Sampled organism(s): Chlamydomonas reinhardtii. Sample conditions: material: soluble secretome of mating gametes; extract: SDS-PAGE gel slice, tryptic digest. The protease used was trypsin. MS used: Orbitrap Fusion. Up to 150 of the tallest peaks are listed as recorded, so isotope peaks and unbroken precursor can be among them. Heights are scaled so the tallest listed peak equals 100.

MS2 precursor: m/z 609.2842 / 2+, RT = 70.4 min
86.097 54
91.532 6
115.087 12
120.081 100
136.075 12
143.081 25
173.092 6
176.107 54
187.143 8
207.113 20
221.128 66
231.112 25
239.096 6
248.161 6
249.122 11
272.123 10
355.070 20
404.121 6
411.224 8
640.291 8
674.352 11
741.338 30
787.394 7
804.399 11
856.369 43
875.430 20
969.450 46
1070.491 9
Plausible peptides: {"FTLDTDNYTK": "fairly confident"}
Chemical formula: C54H80N12O20
Error: -6.0 ppm
Share of listed intensity explained: 65%
Bonds covered: 7 of 9
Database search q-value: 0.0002
What each peak is:
120.081 → imm(F)
221.128 → a2
86.097 → imm(L/I)
969.450 → y8
856.369 → y7
741.338 → y6
231.112 → b2-H2O
136.075 → imm(Y)
249.122 → b2
1070.491 → y9
640.291 → y5
411.224 → y3
248.161 → y2